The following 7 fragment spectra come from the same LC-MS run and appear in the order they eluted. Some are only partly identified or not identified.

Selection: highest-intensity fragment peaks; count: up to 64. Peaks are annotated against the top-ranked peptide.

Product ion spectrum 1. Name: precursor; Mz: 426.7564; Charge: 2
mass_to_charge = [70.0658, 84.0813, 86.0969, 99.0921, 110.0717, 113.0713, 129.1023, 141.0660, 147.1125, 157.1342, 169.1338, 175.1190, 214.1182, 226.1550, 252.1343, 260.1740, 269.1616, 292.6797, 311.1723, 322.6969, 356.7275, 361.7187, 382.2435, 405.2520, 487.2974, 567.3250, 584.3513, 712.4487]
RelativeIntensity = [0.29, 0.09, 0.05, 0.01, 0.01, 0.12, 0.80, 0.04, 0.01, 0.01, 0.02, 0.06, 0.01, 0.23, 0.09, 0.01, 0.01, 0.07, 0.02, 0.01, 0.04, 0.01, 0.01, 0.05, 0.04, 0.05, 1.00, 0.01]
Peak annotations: nothing assigned
What it could be: none found

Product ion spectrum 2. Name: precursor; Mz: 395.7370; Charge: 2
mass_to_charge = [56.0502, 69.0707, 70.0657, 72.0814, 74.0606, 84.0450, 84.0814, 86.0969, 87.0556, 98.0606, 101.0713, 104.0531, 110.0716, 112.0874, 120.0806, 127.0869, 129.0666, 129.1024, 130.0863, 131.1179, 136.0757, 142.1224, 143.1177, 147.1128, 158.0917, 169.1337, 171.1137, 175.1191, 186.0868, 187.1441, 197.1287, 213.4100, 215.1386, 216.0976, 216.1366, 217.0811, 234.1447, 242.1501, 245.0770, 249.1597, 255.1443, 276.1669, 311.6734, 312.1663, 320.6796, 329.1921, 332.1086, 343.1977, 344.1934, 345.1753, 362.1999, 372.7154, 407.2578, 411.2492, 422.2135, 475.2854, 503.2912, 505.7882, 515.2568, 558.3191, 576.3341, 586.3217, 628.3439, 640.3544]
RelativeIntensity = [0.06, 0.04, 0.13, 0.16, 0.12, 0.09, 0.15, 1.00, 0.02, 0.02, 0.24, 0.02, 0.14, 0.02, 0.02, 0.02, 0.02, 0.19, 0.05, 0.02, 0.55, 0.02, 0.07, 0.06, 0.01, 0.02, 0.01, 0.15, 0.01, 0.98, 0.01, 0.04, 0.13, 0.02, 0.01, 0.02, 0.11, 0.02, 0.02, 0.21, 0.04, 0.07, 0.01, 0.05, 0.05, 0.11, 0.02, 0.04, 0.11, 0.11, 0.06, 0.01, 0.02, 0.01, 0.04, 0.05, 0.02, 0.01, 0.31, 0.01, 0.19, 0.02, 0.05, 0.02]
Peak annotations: 147.1128 y1 | 234.1447 y2 | 362.1999 y3 | 475.2854 y4 | 576.3341 y5 | 215.1386 b2 | 129.1024 y1-H2O | 130.0863 y1-NH3 | 216.1366 y2-H2O | 344.1934 y3-H2O | 345.1753 y3-NH3 | 558.3191 y5-H2O | 197.1287 b2-H2O | 74.0606 a1 | 187.1441 a2 | 216.0976 internal-QS | 242.1501 internal-IQ | 343.1977 internal-TIQ | 84.0450 immonium Q-NH3 | 84.0814 immonium K-NH3 | 86.0969 immonium L/I | 101.0713 immonium Q
What it could be:
1) TLTIQSK 85%
Molecular formula: C34H63N9O12 | Calculated mass: 789.4596 Da | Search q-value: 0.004

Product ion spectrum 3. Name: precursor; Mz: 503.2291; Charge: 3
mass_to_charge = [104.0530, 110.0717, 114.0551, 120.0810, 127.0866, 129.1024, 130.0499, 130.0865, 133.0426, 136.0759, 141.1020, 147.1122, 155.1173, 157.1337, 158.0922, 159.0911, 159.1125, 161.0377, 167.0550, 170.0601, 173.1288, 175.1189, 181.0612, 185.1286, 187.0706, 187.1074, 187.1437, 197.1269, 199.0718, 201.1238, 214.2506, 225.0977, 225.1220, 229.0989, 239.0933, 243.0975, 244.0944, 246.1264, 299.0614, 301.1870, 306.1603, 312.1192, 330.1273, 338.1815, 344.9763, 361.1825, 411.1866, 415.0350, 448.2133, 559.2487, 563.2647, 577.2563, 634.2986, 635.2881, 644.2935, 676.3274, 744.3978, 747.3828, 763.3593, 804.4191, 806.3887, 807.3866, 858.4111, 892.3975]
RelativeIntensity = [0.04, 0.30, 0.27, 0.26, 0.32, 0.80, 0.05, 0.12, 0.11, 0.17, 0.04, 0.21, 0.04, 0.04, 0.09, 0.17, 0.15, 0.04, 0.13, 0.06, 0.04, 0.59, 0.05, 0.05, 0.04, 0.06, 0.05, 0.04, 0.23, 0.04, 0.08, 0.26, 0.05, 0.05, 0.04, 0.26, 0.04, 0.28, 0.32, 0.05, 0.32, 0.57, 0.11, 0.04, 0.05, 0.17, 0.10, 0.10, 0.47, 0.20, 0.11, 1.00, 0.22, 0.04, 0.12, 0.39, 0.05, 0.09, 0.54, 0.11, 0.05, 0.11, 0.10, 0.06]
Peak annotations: nothing assigned
What it could be: unidentified

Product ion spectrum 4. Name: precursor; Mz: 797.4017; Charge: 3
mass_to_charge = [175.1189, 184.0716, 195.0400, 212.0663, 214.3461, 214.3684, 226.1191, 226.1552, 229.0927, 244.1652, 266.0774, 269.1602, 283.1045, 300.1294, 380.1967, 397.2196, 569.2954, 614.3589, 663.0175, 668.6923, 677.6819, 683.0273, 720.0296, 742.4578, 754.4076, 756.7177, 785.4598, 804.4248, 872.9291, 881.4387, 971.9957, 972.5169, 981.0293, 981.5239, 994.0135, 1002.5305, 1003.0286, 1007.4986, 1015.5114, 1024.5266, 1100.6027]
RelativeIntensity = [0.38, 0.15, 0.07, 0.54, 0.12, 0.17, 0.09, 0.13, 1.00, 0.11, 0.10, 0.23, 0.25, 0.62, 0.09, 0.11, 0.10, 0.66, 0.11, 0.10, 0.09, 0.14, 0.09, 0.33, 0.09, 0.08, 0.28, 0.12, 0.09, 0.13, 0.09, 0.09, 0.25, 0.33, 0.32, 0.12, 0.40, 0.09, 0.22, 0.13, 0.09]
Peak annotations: nothing assigned
What it could be: no confident match

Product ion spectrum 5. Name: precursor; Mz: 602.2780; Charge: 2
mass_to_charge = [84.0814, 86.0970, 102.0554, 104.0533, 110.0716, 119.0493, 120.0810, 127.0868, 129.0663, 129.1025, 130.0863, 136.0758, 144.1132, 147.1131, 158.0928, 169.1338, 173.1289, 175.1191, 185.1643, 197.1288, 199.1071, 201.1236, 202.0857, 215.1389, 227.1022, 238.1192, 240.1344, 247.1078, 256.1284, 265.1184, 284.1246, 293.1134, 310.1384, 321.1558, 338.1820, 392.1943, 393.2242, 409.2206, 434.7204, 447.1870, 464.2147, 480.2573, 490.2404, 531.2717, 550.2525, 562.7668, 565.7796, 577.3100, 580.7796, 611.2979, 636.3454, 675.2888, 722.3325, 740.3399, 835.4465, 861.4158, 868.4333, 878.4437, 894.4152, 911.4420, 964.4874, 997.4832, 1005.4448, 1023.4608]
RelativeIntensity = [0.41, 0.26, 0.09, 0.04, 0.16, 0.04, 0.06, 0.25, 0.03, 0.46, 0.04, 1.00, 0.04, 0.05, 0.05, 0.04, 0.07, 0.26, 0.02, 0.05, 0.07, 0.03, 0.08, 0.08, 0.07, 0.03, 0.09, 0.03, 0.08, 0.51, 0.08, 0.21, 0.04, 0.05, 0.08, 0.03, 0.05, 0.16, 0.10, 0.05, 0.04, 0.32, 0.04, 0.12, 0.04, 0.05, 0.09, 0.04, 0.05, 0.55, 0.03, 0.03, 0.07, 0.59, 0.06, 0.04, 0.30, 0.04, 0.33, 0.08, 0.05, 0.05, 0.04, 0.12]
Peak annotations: nothing assigned
What it could be: unknown

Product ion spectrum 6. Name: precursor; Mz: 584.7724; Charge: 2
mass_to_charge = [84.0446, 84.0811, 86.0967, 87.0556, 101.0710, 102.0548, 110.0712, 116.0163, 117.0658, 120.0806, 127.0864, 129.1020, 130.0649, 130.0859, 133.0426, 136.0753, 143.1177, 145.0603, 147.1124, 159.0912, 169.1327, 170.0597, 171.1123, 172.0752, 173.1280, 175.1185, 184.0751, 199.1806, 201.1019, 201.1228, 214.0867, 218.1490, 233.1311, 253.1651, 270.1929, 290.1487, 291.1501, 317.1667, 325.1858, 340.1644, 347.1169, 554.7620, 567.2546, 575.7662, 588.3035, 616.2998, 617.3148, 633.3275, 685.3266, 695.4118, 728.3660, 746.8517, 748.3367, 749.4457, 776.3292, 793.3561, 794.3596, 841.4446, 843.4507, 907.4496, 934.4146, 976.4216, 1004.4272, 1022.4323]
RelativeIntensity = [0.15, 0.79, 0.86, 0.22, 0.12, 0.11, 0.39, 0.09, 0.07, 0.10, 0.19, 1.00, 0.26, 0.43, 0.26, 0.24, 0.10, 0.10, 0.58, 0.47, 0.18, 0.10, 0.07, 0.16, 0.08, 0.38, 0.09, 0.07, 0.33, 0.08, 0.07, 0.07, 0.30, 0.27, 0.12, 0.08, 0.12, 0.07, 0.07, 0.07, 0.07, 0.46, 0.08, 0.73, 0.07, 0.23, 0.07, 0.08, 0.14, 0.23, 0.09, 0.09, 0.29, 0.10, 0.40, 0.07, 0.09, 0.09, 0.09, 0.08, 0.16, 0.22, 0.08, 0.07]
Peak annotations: nothing assigned
What it could be: not identified

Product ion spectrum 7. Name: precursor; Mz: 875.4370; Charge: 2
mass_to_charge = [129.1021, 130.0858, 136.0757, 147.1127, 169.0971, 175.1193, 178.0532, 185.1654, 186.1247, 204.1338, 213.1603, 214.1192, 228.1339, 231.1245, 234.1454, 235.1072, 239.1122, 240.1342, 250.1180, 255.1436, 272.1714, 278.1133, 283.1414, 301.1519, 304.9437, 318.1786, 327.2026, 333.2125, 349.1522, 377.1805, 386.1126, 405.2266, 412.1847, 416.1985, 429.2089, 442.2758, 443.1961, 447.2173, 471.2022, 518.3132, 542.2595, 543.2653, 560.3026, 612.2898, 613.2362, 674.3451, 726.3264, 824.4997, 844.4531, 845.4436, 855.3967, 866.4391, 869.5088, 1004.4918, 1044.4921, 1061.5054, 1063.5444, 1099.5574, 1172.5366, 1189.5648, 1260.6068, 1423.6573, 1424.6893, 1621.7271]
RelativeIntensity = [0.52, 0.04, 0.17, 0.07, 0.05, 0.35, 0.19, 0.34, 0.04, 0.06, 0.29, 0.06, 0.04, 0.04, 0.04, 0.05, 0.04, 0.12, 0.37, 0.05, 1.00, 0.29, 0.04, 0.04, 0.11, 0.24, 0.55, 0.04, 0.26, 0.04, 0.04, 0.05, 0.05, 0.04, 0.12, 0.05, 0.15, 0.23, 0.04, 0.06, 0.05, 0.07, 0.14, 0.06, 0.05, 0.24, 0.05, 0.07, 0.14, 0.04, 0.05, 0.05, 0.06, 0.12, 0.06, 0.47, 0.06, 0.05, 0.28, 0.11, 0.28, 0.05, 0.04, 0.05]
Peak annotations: nothing assigned
What it could be: unassigned

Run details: Species sampled: Dreissena polymorpha. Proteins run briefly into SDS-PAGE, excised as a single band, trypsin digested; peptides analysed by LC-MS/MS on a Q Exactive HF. Digestion was done with trypsin.